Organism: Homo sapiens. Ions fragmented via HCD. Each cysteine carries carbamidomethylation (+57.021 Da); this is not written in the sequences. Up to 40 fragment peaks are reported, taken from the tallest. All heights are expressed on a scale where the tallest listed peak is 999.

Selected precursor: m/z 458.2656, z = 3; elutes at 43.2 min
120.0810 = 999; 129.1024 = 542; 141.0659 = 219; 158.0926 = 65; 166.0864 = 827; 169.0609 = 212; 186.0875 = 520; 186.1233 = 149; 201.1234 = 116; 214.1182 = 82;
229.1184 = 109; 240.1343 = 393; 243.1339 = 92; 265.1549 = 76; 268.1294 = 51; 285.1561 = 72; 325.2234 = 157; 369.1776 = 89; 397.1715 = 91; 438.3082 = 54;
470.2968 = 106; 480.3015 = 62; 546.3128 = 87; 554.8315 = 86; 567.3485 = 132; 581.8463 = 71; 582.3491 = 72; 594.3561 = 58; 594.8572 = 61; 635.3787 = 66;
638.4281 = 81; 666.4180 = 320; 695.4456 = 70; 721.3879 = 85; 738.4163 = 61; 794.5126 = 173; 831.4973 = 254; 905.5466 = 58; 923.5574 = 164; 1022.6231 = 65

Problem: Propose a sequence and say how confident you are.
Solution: ANVEKPVKLEVF - very strong, 99%

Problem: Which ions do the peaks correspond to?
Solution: 120.0810 = Imm-F; 166.0864 = y(1); 186.0875 = b(2); 666.4180 = internal PVKLEV; 831.4973 = y(7); 169.0609 = b(2)-NH3; 325.2234 = internal KPV; 186.1233 = internal NV-CO; 567.3485 = internal PVKLE; 201.1234 = internal VE-CO; 229.1184 = internal VE; 470.2968 = internal VKLE; 243.1339 = internal LE; 397.1715 = b(4)-NH3; 546.3128 = b(10)-NH3(2+); 721.3879 = b(7)-NH3; 214.1182 = internal NV; 265.1549 = y(2); 285.1561 = b(3); 635.3787 = y(5); 158.0926 = a(2); 480.3015 = y(8)(2+); 738.4163 = b(7); 594.8572 = y(10)(2+) isotope; 594.3561 = y(10)(2+); 438.3082 = internal PVKL; 268.1294 = b(3)-NH3

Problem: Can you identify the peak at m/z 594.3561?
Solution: Assignment for m/z 594.3561: y(10)(2+), i.e. the last 10 residues (VEKPVKLEVF), charge 2+.

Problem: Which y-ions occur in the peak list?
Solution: y1, y2, y5, y7, y8 and y10.

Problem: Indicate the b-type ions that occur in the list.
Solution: b2, b3 and b7.